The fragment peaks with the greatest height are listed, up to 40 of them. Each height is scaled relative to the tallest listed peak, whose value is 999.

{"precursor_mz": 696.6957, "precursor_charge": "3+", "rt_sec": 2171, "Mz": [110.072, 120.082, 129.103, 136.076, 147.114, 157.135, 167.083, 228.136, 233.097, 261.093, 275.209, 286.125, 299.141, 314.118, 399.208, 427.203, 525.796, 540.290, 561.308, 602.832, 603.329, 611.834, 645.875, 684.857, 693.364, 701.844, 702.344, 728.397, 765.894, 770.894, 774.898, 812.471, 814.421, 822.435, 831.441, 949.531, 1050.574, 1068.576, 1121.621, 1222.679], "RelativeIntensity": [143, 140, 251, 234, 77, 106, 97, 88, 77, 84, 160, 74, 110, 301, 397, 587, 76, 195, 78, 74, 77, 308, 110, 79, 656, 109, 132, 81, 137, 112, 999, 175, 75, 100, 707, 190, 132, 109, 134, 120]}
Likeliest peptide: (-17.03)-QMALLYYTATHSAEHLKK (very strong, 99%)
Modifications: cyclisation to pyroglutamate on the N-terminus | Chemical formula: C95H146N24O27S | Matched intensity: 80% | Cleavages seen: 11 of 17 | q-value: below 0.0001 | Protein match: Small ribosomal subunit protein bS18 (rpsR, A0A4P6HMZ9) | Residues whose order the peaks leave open: Q1-A3, S12-L16
Ions assigned: 147.114 (y1); 275.209 (y2); 812.471 (y7); 949.531 (y8); 1050.574 (y9); 525.796 (y9²⁺); 1121.621 (y10); 561.308 (y10²⁺); 611.834 (y11²⁺); 693.364 (y12²⁺); 774.898 (y13²⁺); 831.441 (y14²⁺); 314.118 (b3); 427.203 (b4); 540.290 (b5); 129.103 (y1-H2O); 602.832 (y11-H2O²⁺); 603.329 (y11-NH3²⁺); 684.857 (y12-NH3²⁺); 765.894 (y13-H2O²⁺); 822.435 (y14-H2O²⁺); 286.125 (a3); 399.208 (a4); 110.072 (immonium H); 136.076 (immonium Y)

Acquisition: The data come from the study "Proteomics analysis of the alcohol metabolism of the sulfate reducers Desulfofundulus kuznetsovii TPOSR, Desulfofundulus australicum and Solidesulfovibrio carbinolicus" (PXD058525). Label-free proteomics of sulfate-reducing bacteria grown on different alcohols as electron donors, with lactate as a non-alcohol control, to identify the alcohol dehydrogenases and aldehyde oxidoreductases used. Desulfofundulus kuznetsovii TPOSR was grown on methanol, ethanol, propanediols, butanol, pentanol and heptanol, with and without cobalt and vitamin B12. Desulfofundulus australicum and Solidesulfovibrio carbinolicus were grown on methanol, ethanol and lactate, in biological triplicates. Protease: trypsin. Instrument: Orbitrap Exploris 480, HCD.